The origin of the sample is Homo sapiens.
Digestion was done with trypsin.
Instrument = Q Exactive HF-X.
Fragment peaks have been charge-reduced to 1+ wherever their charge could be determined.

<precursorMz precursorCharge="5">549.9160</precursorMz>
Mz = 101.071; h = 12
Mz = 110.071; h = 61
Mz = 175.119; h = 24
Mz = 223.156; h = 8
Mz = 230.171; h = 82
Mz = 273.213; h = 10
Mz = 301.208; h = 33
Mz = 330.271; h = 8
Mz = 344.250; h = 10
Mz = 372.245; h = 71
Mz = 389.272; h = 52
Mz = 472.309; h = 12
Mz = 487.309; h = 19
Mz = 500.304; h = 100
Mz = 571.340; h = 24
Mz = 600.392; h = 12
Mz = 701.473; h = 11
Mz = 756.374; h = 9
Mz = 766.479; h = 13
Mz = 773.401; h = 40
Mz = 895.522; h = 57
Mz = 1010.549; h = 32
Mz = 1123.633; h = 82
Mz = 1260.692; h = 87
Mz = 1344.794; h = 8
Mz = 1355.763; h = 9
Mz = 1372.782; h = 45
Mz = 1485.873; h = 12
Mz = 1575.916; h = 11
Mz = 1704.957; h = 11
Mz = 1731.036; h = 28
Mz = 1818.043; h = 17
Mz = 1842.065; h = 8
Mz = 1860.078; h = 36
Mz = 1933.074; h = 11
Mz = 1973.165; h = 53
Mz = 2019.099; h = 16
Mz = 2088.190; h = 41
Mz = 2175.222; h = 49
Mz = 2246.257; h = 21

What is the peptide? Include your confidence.
* [TMT6plex]-AAQASDLEK[TMT6plex]IHLDEK[TMT6plex]SFR (firm)

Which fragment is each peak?
175.119 y_1 | 766.479 y_4 | 895.522 y_5 | 1010.549 y_6 | 1123.633 y_7 | 1260.692 y_8 | 1731.036 y_10 | 1860.078 y_11 | 1973.165 y_12 | 2088.190 y_13 | 2175.222 y_14 | 2246.257 y_15 | 301.208 b_1 | 372.245 b_2 | 500.304 b_3 | 571.340 b_4 | 773.401 b_6 | 1372.782 b_9 | 1485.873 b_10 | 1842.065 y_11-H2O | 756.374 b_6-NH3 | 1355.763 b_9-NH3 | 273.213 a_1 | 344.250 a_2 | 472.309 a_3 | 1344.794 a_9 | 487.309 internal-EK[TMT6plex] | 600.392 internal-LEK[TMT6plex] | 101.071 Imm-Q | 110.071 Imm-H | 230.171 whole tag

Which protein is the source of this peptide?
Transaldolase (TALDO1, P37837), residues 278 to 295.

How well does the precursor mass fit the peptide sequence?
That is an error of +0.2 ppm, since the calculated m/z is 549.9159.

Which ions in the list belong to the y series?
y1, y4, y5, y6, y7, y8, y10, y11, y12, y13, y14 and y15.

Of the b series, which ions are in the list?
b1, b2, b3, b4, b6, b9 and b10.